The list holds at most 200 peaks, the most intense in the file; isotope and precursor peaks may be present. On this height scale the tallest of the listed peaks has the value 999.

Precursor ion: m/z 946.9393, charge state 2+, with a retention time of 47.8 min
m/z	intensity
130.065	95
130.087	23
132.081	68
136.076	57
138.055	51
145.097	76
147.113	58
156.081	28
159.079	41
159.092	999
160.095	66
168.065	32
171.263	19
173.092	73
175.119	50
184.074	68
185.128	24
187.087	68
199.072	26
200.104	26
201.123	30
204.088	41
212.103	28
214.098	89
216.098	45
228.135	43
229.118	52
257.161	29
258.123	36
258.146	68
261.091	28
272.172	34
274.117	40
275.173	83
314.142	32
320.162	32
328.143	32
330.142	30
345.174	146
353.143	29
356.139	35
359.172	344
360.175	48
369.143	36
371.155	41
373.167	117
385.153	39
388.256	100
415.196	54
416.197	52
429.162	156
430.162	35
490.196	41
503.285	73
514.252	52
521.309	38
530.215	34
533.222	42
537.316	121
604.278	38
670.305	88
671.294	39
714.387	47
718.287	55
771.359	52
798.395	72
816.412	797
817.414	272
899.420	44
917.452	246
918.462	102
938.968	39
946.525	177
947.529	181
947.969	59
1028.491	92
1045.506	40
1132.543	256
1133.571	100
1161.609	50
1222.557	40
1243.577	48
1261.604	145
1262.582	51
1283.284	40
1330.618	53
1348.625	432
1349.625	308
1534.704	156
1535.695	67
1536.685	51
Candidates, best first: {"TAWWSESQTPSEDLQK": "firm, 99%"}
Calculated mass: 1891.8588 Da
Backbone bonds with an ion: 12 of 15
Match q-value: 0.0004
Specificity: one end was not made by the enzyme
Fragment assignments: 159.092 (W immonium); 816.412 (y7); 1348.625 (y12); 359.172 (b3); 1349.625 (y12 M+1); 817.414 (y7 M+1); 1132.543 (y10); 917.452 (y8); 1534.704 (y13); 429.162 (int. PSED); 345.174 (int. WW-CO); 1261.604 (y11); 373.167 (int. WW); 918.462 (y8 M+1); 388.256 (y3); 1028.491 (y9-NH3); 670.305 (int. PSEDLQ); 275.173 (y2); 145.097 (a2); 173.092 (b2); 503.285 (y4); 798.395 (y7-H2O); 258.146 (y2-NH3); 1535.695 (y13 M+1); 160.095 (W immonium M+1); 147.113 (y1); 1330.618 (y12-H2O); 514.252 (y9-H2O²⁺); 229.118 (int. DL); 1536.685 (y13 M+2); 360.175 (b3 M+1); 1243.577 (y11-H2O); 216.098 (int. SQ); 490.196 (int. WSES); 1045.506 (y9); 274.117 (int. WS); 258.123 (int. AW); 430.162 (int. PSED M+1); 201.123 (int. DL-CO); 257.161 (y2-H2O); 130.087 (y1-NH3)

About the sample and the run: Proteins were subjected to digestion with trypsin. Spectra were acquired by HCD fragmentation.